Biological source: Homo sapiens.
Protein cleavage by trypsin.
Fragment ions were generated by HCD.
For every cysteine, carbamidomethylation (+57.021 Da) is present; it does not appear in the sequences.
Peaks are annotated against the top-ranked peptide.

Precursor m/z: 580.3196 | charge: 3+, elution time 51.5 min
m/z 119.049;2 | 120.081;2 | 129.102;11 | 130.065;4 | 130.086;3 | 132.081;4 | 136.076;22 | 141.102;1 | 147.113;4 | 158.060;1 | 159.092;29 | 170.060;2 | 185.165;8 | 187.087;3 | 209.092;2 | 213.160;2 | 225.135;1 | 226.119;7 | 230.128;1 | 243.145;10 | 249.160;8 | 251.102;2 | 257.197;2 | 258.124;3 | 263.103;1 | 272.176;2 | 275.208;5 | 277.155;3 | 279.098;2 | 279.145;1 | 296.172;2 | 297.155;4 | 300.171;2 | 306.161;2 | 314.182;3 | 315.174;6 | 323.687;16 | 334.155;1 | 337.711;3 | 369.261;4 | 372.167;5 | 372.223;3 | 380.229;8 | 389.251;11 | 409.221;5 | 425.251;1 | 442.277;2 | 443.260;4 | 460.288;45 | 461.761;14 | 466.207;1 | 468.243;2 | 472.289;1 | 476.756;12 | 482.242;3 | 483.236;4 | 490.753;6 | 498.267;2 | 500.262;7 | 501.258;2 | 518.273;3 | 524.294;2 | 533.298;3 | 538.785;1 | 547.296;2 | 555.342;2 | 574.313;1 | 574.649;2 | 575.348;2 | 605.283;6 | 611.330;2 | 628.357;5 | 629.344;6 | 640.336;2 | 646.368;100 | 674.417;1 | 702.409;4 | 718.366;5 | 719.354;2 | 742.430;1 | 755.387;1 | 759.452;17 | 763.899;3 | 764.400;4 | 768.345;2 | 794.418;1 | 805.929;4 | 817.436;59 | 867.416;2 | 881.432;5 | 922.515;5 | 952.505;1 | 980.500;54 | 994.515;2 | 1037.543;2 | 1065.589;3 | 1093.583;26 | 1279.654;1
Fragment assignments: {"y5": 646.368, "b6": 817.436, "b7": 980.500, "y4": 460.288, "Imm-W": 159.092, "b8": 1093.583, "Imm-Y": 136.076, "y6": 759.452, "y5^2": 323.687, "y7^2": 461.761, "y3": 389.251, "y1-18": 129.102, "internal-NK": 243.145, "internal-YL-28": 249.160, "y6^2": 380.229, "a2": 185.165, "internal-WANK": 500.262, "b7^2": 490.753, "y5-17": 629.344, "internal-RWFD": 605.283, "y5-17^2": 315.174, "b6^2": 409.221, "y2": 275.208, "internal-WAN": 372.167, "y7": 922.515, "b3": 369.261, "y1": 147.113, "b5": 702.409, "y11^2 13C": 764.400, "y4-17": 443.260, "a8": 1065.589, "y11^2": 763.899, "b7-17^2": 482.242, "internal-ANK": 314.182, "internal-YL": 277.155, "internal-WA": 258.124, "y3-17": 372.223, "y1-17": 130.086, "b2": 213.160, "internal-WF-28": 306.161, "internal-LW": 300.171, "b4": 555.342, "b8^2": 547.296, "Imm-F": 120.081, "precursor-17^3": 574.649, "y4-18": 442.277, "b9^2": 640.336, "internal-DY-28": 251.102, "y8": 1037.543, "internal-LW-28": 272.176, "internal-DY": 279.098, "y2-18": 257.197, "internal-WF": 334.155, "a5": 674.417, "internal-WA-28": 230.128, "precursor-18^3": 574.313, "b8-17^2": 538.785, "y11-17^2": 755.387, "y6-17": 742.430, "b9": 1279.654, "internal-FD": 263.103, "a7": 952.505}
Shortlist:
- VIRWFDYLWANKK: 99%
PTMs: none; Elemental formula: C86H123N21O18; Theoretical neutral mass: 1737.9355 Da; Precursor error: +0.8 ppm; Matched intensity: 85%; Protein's organism: Homo sapiens; Observed mass: 1737.937 Da